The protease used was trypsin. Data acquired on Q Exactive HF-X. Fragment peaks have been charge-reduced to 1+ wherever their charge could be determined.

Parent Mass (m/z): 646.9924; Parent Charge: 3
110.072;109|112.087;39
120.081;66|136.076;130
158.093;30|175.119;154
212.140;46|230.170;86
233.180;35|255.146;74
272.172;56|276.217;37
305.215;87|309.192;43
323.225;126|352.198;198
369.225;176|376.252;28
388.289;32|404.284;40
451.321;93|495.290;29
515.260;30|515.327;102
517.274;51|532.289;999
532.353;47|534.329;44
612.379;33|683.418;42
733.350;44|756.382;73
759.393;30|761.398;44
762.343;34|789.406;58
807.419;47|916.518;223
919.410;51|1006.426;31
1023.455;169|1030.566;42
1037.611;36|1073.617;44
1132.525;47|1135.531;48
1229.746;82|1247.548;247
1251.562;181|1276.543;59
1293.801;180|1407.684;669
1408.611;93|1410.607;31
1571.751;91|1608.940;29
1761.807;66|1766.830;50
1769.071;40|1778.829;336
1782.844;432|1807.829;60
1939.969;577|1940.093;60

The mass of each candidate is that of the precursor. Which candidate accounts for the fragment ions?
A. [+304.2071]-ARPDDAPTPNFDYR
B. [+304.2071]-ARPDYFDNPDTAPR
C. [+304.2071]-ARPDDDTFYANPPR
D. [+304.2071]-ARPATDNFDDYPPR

The answer is D.

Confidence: almost certain
What each peak is: 112.087 -> imm(R-NH3), 120.081 -> imm(F), 136.076 -> imm(Y), 158.093 -> y1-NH3, 175.119 -> y1, 255.146 -> y2-NH3, 272.172 -> y2, 305.215 -> cleaved tag, 352.198 -> y3-NH3, 369.225 -> y3, 376.252 -> b1, 515.260 -> y4-NH3, 515.327 -> b2-NH3, 532.289 -> y4, 532.353 -> b2, 612.379 -> b3-NH3, 683.418 -> b4-NH3, 762.343 -> y6, 916.518 -> b6, 1006.426 -> y8-NH3, 1023.455 -> y8, 1030.566 -> b7, 1407.684 -> b10